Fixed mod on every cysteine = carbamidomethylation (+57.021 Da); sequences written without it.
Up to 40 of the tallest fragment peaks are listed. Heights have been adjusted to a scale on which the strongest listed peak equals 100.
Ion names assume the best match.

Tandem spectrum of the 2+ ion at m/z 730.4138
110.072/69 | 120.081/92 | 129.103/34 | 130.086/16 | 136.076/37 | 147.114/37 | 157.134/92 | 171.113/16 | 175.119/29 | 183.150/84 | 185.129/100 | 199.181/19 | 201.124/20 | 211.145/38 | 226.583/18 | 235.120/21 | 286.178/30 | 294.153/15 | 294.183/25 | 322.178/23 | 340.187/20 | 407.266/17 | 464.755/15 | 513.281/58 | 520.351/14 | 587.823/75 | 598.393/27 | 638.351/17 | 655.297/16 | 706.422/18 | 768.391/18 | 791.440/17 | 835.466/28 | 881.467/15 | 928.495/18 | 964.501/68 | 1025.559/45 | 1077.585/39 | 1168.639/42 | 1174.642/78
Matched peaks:
120.081: imm(F)
129.103: y1-H2O
130.086: y1-NH3
147.114: y1
157.134: a2
183.150: internal-PL-CO
185.129: b2
211.145: internal-PL
286.178: b3
294.183: y2
322.178: internal-PLE-H2O
340.187: internal-PLE
407.266: y3
520.351: y4
587.823: y10^2
638.351: y11^2
655.297: internal-PLEQ(deam)GE
706.422: y6
835.466: y7
964.501: y8
1077.585: y9
1174.642: y10
Rank 1: ALTPLEQ(deam)GEILFK
Certainty: 99%
Close rivals: none found
Chemical formula: C68H110N14O21
Calculated mass: 1458.7970 Da
Mass error: +11.0 ppm
Share of listed intensity explained: 66%
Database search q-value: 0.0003
Residues the ladder does not order: A1-L2, G8-E9

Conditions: This sample is of Arabidopsis thaliana origin. The protein sample was treated with trypsin for digestion. Fragmentation by HCD; spectra measured on Orbitrap Exploris 240.